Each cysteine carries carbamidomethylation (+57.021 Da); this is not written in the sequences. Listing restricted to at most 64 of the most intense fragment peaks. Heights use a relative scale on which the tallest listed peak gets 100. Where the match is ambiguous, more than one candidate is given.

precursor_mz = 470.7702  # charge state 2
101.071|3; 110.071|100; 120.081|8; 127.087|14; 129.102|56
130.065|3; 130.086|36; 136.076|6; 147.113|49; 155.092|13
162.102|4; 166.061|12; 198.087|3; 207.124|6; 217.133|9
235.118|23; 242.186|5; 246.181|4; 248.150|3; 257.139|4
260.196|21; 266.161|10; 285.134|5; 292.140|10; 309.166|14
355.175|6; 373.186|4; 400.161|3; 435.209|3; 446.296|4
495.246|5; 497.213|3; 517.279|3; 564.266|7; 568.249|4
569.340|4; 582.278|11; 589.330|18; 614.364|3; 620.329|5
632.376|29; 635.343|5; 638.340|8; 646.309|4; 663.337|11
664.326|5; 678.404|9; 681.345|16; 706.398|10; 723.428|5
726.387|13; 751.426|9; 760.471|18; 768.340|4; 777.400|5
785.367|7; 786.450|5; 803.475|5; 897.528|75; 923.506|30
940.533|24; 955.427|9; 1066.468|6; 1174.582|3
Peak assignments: 147.113 [y1]; 260.196 [y2]; 446.296 [y4]; 632.376 [y5]; 803.475 [y6]; 309.166 [b2]; 495.246 [b3]; 582.278 [b4]; 681.345 [b5]; 129.102 [y1-H2O]; 130.086 [y1-NH3]; 242.186 [y2-H2O]; 614.364 [y5-H2O]; 786.450 [y6-NH3]; 292.140 [b2-NH3]; 564.266 [b4-H2O]; 663.337 [b5-H2O]; 664.326 [b5-NH3]; 777.400 [b6-NH3]; 940.533 [precursor]; 355.175 [internal-WSV-H2O]; 373.186 [internal-WSV]; 110.071 [immonium H]
Hits:
1. HK[Carbamyl]WSVLK, probability 0.90
Modified residues: carbamylation on K2
Chemical formula: C44H69N13O10
Monoisotopic mass: 939.5290 Da
Precursor error: -3.4 ppm
Explained intensity: 52%
Backbone bonds with an ion: 6 of 6
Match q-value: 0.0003
Organism: Mus musculus
Residues whose order the peaks leave open: none

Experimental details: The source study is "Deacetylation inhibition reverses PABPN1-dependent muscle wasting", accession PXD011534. The sample comes from Mus musculus. Digest: trypsin. Spectra from Q Exactive.